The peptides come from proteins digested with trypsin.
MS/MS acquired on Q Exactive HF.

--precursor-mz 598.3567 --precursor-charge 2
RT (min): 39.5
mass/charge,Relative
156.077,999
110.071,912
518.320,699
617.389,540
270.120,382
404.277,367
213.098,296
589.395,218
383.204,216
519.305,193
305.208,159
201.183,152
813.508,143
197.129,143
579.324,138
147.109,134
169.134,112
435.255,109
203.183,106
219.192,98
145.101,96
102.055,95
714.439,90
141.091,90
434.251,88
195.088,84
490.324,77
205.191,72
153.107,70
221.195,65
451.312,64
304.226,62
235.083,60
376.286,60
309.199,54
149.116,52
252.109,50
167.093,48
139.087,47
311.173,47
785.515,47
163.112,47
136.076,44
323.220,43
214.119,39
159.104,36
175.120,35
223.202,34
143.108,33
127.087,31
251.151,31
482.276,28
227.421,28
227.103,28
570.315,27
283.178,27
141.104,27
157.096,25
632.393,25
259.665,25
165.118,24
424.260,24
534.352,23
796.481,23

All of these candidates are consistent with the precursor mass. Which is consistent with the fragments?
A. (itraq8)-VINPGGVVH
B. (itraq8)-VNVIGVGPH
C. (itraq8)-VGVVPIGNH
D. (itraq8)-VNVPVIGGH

Candidate D: (itraq8)-VNVPVIGGH. Per candidate, the matched b and y ions number 2 for A, 5 for B, 3 for C and 11 for D.

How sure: high
Peak assignments:
m/z 110.071: imm(H)
m/z 156.077: y1
m/z 169.134: int(VP-CO)
m/z 195.088: y2-H2O
m/z 197.129: int(VP)
m/z 213.098: y2
m/z 214.119: int(NV)
m/z 252.109: y3-H2O
m/z 270.120: y3
m/z 311.173: int(NVP)
m/z 376.286: a1
m/z 383.204: y4
m/z 404.277: b1
m/z 482.276: y5
m/z 490.324: a2
m/z 518.320: b2
m/z 579.324: y6
m/z 589.395: a3
m/z 617.389: b3
m/z 714.439: b4
m/z 785.515: a5
m/z 796.481: b5-NH3
m/z 813.508: b5